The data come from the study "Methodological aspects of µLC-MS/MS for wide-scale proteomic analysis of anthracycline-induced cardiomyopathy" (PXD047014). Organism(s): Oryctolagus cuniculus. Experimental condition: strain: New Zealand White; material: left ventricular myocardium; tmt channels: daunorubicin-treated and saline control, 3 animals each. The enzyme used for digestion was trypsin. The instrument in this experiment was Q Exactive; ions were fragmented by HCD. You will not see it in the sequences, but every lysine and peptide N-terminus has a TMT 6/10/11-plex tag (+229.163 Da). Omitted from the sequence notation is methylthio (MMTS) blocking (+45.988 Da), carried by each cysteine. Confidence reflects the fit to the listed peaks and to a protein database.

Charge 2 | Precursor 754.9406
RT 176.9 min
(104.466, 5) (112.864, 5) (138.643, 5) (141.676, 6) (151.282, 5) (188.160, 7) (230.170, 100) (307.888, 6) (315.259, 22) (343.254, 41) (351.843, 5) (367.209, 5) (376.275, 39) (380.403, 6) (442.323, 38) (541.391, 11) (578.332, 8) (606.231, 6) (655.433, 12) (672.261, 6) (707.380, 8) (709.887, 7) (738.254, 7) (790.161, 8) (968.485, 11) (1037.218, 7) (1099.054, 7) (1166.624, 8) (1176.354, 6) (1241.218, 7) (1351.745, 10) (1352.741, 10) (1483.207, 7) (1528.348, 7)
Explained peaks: y1 = 376.275; y3 = 578.332; y4 = 707.380; y6 = 968.485; y8 = 1166.624; b1 = 343.254; b2 = 442.323; b3 = 541.391; b4 = 655.433; a1 = 315.259; whole tag = 230.170
Sequence: LVVNFESDK
Estimated confidence: 99%
Runners-up: n/a
Calculated mass: 1507.8652 Da; Bond coverage: 7 of 8; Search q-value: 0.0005